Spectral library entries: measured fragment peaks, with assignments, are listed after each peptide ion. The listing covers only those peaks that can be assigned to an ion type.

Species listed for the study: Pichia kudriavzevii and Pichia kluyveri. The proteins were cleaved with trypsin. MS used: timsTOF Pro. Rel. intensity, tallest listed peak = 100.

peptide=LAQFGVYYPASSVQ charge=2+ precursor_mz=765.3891
313.188;7 (b3),
343.162;4 (int. PASS),
420.212;6 (y4),
432.227;4 (int. QFGV),
442.230;11 (int. PASSV),
460.256;6 (b4),
491.248;4 (y5),
517.280;8 (b5),
570.290;3 (y6-H2O),
588.300;100 (y6),
599.314;9 (b6-NH3),
616.347;29 (b6),
751.364;38 (y7),
751.414;4 (a7),
762.387;5 (b7-NH3),
779.412;38 (b7),
924.464;6 (b8-H2O),
925.451;10 (b8-NH3),
942.474;47 (b8),
1070.520;3 (y10),
1110.572;5 (b10),
1197.601;3 (b11),
1266.621;9 (b12-H2O),
1284.625;3 (b12)
How sure: 99%

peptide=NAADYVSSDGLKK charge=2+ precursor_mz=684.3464
240.098;2 (b3-NH3),
257.126;3 (b3),
275.208;4 (y2),
355.124;4 (b4-NH3),
372.151;26 (b4),
388.290;2 (y3),
421.172;2 (int. AADY),
445.314;18 (y4),
498.768;2 (y9²⁺),
507.222;12 (a5),
518.191;7 (b5-NH3),
535.219;16 (b5),
556.284;6 (y10²⁺),
560.344;6 (y5),
591.806;34 (y11²⁺),
616.275;2 (b6-H2O),
617.264;7 (b6-NH3),
627.324;18 (y12²⁺),
634.286;14 (b6),
647.374;17 (y6),
675.341;9 (parent-H2O²⁺),
675.834;33 (parent-NH3²⁺),
716.400;5 (y7-H2O),
721.311;2 (b7),
734.406;100 (y7),
815.458;3 (y8-H2O),
833.475;67 (y8),
978.529;2 (y9-H2O),
996.538;44 (y9),
1093.562;5 (y10-H2O),
1111.566;49 (y10),
1182.601;38 (y11)
How sure: 99%

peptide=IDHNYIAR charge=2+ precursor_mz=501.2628
229.127;2 (y2-NH3),
253.095;2 (int. DH),
277.152;2 (int. YI),
278.112;3 (int. NY),
348.165;3 (b3-H2O),
359.239;10 (y3),
366.176;12 (b3),
367.138;3 (int. DHN),
378.697;5 (y6-NH3²⁺),
387.207;53 (y6²⁺),
415.171;3 (int. HNY),
435.714;2 (y7-H2O²⁺),
436.209;9 (y7-NH3²⁺),
444.721;39 (y7²⁺),
452.223;2 (a4),
462.238;2 (int. NYIA),
480.221;8 (b4),
492.256;18 (parent-H2O²⁺),
522.305;40 (y4),
528.254;2 (int. HNYI),
619.322;3 (y5-NH3),
636.347;100 (y5),
773.407;42 (y6),
871.406;3 (y7-NH3),
888.431;22 (y7)
How sure: 99%